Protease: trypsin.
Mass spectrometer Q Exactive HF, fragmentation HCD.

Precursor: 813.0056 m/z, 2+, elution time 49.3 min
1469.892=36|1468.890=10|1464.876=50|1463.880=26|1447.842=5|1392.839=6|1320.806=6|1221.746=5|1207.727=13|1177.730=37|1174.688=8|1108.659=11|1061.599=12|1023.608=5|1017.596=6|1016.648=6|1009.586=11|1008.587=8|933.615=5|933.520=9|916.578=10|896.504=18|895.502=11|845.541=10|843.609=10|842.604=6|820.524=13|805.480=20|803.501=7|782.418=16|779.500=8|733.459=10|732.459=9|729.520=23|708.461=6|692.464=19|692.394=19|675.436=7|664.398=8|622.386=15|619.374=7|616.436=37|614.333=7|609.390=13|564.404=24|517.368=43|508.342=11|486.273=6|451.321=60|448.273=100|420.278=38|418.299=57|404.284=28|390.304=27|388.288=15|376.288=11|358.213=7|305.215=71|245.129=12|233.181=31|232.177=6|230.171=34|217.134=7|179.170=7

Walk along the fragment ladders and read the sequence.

The precursor at m/z 813.0056, charge 2+, has a neutral mass of 1623.997 Da.

y series read C-terminus first; origin at water plus a proton (19.018):
y1 451.321: +432.303 = K(+304.21)
y2 564.404: +113.083 = L/I
y3 692.464: +128.060 = Q
y4 820.524: +128.060 = Q
y5 933.615: +113.091 = L/I
y7 1177.730: +244.115 = maybe F + P, or L/I + M; order not shown
Spacing between the final y ion and MH+: 447.27 = E(+14.02) with the terminal +304.21

The b series is read from the N-terminus and starts from a proton (1.007):
b1 448.273: +447.266 = E(+14.02) with the terminal +304.21
b3 692.394: +244.121 = maybe F + P, or L/I + M; order not shown
b4 805.480: +113.086 = L/I
b6 1061.599: +256.119 = a gap consistent with Q + Q
b7 1174.688: +113.089 = L/I
Going from the last b ion to the whole peptide (MH+ minus water): 432.31 = K(+304.21)

These steps get as far as [+304.2071]-E[+14.0157]<gap 244.121>LQQLK[+304.2071], leaving the gaps open. Read L as L or I.

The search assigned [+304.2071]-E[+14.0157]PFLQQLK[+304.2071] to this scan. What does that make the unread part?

PF weighs 244.121, for the gap of 244.121.
Whole peptide: calculated 1623.985 Da, measured 1623.997.

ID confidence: 90%
Peaks accounted for: 448.273 [b1], 305.215 [whole tag], 451.321 [y1], 420.278 [a1], 1177.730 [y7], 564.404 [y2], 805.480 [b4], 692.464 [y3], 692.394 [b3], 820.524 [y4], 1061.599 [b6], 916.578 [y5-NH3], 1174.688 [b7], 664.398 [a3], 803.501 [y4-NH3], 614.333 [internal-PFLQQ], 675.436 [y3-NH3], 358.213 [internal-PFL], 486.273 [internal-PFLQ], 933.615 [y5]